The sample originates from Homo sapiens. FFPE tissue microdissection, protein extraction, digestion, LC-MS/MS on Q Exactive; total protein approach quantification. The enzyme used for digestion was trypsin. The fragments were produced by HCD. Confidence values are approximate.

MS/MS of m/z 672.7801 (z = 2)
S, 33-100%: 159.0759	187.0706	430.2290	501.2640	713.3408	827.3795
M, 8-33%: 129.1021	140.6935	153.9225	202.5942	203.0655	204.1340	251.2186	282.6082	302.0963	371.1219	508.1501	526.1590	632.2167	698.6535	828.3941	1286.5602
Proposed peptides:
1. DADSQ(+0.98)NPDAPEGK	strong
2. DADSQN(+0.98)PDAPEGK	very weak
The doubt is over which residue is modified.
Modified residues: deamidation on Q5
Chemical formula: C53H81N15O26
Calculated mass: 1343.5477 Da
Species: Homo sapiens
Neutral mass: 1343.546 Da
Assigned peaks for the first candidate: 713.3408 = y7 | 430.2290 = y4 | 187.0706 = b2 | 827.3795 = y8 | 159.0759 = a2 | 501.2640 = y5 | 302.0963 = b3 | 129.1021 = y1-H2O | 204.1340 = y2 | 371.1219 = b4-H2O | 632.2167 = b6 | 203.0655 = int DS